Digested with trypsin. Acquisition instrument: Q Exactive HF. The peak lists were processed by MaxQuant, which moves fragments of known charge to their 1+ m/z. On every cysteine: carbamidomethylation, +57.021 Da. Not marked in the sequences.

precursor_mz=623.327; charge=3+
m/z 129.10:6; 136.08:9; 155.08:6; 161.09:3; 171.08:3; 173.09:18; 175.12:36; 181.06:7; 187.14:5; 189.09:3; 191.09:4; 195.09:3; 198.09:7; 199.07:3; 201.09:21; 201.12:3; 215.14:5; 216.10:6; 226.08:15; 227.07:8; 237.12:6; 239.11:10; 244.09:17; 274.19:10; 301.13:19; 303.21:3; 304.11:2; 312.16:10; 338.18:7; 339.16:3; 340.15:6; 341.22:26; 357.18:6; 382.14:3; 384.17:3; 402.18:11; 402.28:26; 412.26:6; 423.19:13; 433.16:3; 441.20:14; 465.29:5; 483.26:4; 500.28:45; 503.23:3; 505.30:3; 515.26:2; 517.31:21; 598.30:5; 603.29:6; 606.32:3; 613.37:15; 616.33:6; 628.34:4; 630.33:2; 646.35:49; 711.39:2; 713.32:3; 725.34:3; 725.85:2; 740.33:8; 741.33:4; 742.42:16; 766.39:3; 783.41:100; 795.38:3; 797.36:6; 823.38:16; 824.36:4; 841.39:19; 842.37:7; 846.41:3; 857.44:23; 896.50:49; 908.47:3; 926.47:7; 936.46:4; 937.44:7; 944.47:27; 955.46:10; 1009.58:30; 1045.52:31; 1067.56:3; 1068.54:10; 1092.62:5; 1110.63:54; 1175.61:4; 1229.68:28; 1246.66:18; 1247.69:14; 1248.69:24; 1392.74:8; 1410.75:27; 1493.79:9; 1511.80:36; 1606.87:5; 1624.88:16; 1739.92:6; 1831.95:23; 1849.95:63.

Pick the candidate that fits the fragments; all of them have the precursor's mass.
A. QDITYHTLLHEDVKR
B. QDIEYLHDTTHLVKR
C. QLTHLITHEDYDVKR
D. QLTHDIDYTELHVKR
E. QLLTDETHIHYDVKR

A, namely QDITYHTLLHEDVKR.

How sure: 0.99
Labelled peaks: 783.41 is y6, 1110.63 is y9, 646.35 is y5, 896.50 is y7, 500.28 is y4-17, 1511.80 is y12, 175.12 is y1, 1009.58 is y8, 1229.68 is y10-18, 1410.75 is y11, 402.28 is y3, 517.31 is y4, 841.39 is b7-18, 301.13 is internal-YH, 244.09 is b2, 1624.88 is y13, 226.08 is b2-18, 441.20 is b4-17, 1247.69 is y10, 402.18 is internal-TYH, 1068.54 is b9-17, 239.11 is internal-HT, 955.46 is b8-17, 1493.79 is y12-18, 136.08 is imm(Y), 1392.74 is y11-18, 740.33 is b6-18, 227.07 is b2-17, 842.37 is b7-17, 357.18 is b3, 1739.92 is y14, 216.10 is a2, 340.15 is b3-17, 215.14 is internal-IT, 187.14 is internal-IT-28, 1092.62 is y9-18, 1606.87 is y13-18, 741.33 is b6-17, 628.34 is y5-18, 766.39 is y6-17, 382.14 is internal-HED, 339.16 is b3-18, 503.23 is internal-TYHT, 725.34 is b12-17^2, 303.21 is y2, 384.17 is internal-TYH-18, 1067.56 is b9-18, 515.26 is internal-ITYH